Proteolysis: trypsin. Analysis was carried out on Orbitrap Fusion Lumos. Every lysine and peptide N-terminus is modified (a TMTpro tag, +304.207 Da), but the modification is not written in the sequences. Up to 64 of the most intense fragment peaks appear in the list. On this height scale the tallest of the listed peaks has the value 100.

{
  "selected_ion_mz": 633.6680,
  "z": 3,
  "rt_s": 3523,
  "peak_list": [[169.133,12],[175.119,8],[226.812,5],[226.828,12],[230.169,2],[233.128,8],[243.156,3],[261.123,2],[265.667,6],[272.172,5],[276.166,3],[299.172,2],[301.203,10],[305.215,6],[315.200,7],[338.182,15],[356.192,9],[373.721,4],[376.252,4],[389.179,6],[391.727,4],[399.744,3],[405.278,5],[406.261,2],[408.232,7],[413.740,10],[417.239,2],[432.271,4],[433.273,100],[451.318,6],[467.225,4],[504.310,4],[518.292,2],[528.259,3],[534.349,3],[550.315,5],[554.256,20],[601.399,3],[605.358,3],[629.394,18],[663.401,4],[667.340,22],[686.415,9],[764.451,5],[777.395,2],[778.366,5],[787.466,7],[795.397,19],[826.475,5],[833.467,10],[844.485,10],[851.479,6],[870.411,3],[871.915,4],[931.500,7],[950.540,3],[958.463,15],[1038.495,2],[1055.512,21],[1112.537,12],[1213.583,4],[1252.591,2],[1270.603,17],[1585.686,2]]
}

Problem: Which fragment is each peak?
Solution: 175.119 = y1 +R, 338.182 = y2 +Y, 467.225 = y3 +E, 554.256 = y4 +S, 667.340 = y5 +L, 795.397 = y6 +Q, 958.463 = y7 +Y, 1055.512 = y8 +P, 528.259 = y8++, 1112.537 = y9 +G, 1213.583 = y10 +T, 1270.603 = y11 +G, 433.273 = b1 +Q, 629.394 = b3 +PV, 686.415 = b4 +G, 787.466 = b5 +T, 844.485 = b6 +G, 777.395 = y6-H2O, 778.366 = y6-NH3, 1038.495 = y8-NH3, 1252.591 = y11-H2O, 826.475 = b6-H2O, 405.278 = a1, 601.399 = a3, 233.128 = int PY-CO, 261.123 = int PY, 389.179 = int PYQ, 305.215 = tag ion

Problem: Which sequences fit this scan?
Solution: QPVGTGPYQLSEYR (0.99)